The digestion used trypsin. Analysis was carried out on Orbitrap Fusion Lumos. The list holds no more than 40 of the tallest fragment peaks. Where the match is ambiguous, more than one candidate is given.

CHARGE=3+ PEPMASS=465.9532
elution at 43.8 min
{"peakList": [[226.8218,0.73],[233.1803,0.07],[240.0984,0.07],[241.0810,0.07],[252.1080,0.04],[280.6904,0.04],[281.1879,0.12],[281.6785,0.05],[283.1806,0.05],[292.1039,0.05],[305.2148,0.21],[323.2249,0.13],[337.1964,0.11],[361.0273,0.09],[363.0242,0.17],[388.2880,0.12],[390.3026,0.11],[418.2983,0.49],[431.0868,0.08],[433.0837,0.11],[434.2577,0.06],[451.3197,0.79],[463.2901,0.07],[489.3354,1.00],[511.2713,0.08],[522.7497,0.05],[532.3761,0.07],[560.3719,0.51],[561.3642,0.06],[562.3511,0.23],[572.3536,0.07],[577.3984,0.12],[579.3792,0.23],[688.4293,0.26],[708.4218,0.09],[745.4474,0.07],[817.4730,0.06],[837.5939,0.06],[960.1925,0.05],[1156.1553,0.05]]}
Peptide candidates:
* (+304.21)-LAAQEQK(+304.21) (99%)
Mods: a TMTpro tag on the N-terminus and a TMTpro tag on K7; Molecular formula: C49[13C]14H108N12[15N]4O18; Calculated monoisotopic mass: 1394.8379 Da; Share of listed intensity explained: 61%; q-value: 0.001
Fragment assignments:
281.6785: y2-17^2
305.2148: tag ion
390.3026: a1
418.2983: b1
451.3197: y1
489.3354: b2
532.3761: a3
560.3719: b3
561.3642: y2-18
562.3511: y2-17
579.3792: y2
688.4293: b4
708.4218: y3
817.4730: b5